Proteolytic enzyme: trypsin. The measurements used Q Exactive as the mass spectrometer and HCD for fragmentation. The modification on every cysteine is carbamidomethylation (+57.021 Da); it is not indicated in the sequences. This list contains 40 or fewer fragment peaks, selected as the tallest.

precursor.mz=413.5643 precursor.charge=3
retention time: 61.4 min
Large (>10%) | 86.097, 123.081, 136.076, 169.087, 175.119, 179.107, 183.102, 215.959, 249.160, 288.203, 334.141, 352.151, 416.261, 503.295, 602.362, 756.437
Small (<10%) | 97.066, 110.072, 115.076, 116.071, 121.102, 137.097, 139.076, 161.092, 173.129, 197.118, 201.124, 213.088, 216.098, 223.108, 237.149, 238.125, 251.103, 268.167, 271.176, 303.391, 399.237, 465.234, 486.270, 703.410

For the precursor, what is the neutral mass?
1237.671 Da, from (m/z − 1.00728) × 3.

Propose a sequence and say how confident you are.
TSYLATVSQLR - 0.99

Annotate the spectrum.
L/I immonium 86.097; Y immonium 136.076; a2 161.092; int. TV-CO 173.129; y1 175.119; int. TV 201.124; int. SQ 216.098; int. SY-CO 223.108; int. SY 251.103; y2-NH3 271.176; y2 288.203; b3-H2O 334.141; b3 352.151; y3-NH3 399.237; y3 416.261; b4 465.234; y4-NH3 486.270; y4 503.295; y5 602.362; y6 703.410; y7-H2O 756.437

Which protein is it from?
DNA-directed RNA polymerase (rpoB_2, A0A2L1CD67), residues 418 to 428; the same sequence is also encoded elsewhere (other genes: 3).

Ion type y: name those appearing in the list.
y1, y2, y3, y4, y5 and y6.

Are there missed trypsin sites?
None were missed.